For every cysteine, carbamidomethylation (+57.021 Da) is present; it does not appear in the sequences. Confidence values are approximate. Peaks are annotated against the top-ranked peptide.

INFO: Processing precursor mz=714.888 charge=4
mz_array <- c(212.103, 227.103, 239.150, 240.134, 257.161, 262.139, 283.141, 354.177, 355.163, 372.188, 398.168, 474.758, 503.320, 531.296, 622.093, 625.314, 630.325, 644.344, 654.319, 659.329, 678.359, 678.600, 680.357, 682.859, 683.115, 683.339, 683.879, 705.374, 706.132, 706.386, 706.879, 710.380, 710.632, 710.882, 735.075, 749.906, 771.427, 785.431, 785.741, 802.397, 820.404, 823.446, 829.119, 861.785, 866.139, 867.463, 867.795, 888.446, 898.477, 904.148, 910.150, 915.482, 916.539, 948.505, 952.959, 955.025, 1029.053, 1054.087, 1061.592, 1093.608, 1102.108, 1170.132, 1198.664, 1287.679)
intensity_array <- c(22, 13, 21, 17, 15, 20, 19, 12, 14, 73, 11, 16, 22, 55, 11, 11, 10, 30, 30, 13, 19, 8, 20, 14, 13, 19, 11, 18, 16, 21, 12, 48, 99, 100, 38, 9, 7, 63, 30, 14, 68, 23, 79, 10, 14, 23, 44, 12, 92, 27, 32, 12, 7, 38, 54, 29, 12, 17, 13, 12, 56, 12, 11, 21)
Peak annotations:
y2+ +DK 262.139
y4+ +KL 503.320
y6+ +SD 705.374
y7+ +D 820.404
y8+ +K 948.505
y8++ 474.758
y9+ +L 1061.592
y9++ 531.296
y11+ +PE 1287.679
y11++ 644.344
y19++ 1102.108
y19+++ 735.075
y22+++ +PNA 829.119
y22++++ 622.093
y23+++ +D 867.463
y24+++ +Q 910.150
y24++++ 682.859
b2+ +KQ 257.161
b3+ +D 372.188
b6+ +PNA 654.319
b12++ 680.357
b14++ +PL 785.431
b16++ +PE 898.477
b17++ +L 955.025
b24+++ 904.148
y7-H2O+ 802.397
y19-NH3++ 1093.608
b2-H2O+ 239.150
b2-NH3+ 240.134
b3-H2O+ 354.177
b3-NH3+ 355.163
b5-H2O++ 283.141
precursor-H2O++++ 710.380
precursor-NH3++++ 710.632
int(PN) 212.103
int(PE) 227.103
int(DPNA) 398.168
y24++++ isotope 683.115
precursor-NH3++++ isotope 710.882
y23+++ isotope 867.795
Call: KQDPNAPPQNRIPLPELKDSDKLDK - 99%
Modified residues: none
Molecular formula: C124H206N36O41
Share of listed intensity explained: 79%
Cleavages seen: 13 of 24
Protein match: Transcription initiation factor TFIID subunit 5 (TAF5, Q15542)
Location: 416-440
Taxon: Homo sapiens

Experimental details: The sample derives from Homo sapiens. Experimental condition: strain: HEK293T; material: cells. Enzymatic digestion was performed using trypsin. Fragmentation by HCD.